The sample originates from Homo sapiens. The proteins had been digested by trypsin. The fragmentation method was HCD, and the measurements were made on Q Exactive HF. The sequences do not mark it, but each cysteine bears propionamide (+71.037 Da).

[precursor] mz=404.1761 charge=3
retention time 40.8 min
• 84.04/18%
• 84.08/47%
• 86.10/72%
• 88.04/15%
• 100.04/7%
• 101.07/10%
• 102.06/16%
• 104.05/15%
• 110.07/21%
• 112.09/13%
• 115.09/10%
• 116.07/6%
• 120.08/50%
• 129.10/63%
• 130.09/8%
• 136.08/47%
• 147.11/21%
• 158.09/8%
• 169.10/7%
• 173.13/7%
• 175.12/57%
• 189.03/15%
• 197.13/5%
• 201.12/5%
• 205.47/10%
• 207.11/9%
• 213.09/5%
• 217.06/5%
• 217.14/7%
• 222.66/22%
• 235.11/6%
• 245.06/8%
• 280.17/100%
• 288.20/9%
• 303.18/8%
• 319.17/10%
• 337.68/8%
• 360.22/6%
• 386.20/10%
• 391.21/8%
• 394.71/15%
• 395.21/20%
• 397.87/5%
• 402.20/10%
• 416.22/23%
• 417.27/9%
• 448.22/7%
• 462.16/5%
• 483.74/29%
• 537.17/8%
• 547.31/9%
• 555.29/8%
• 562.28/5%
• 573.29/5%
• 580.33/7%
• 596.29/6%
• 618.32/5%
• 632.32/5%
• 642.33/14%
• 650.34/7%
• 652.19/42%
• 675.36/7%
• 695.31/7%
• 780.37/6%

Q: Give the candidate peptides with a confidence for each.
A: M[+15.9949]D[-18.0106]YEDDRLR (strong, 90%)

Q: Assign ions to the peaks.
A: 175.12 is y1, 288.20 is y2, 222.66 is y3^2, 280.17 is y4^2, 337.68 is y5^2, 402.20 is y6^2, 483.74 is y7^2, 245.06 is b2, 537.17 is b4, 652.19 is b5, 462.16 is b7^2, 158.09 is y1-NH3, 217.06 is a2, 84.04 is immonium E-H2O, 86.10 is immonium L/I, 88.04 is immonium D, 102.06 is immonium E, 104.05 is immonium M, 112.09 is immonium R-NH3, 136.08 is immonium Y

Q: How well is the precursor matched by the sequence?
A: By calculation the m/z is 404.1768, which means an error of -1.6 ppm.

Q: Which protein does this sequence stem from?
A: Matrin-3 (MATR3, P43243), residues 217 to 225.

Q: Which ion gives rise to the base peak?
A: The peak at m/z 280.17 belongs to y4^2, i.e. the last 4 residues (DRLR), charge 2+.

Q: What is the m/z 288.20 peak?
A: The peak at m/z 288.20 comes from y2, that is, the last 2 residues (LR), charge 1+.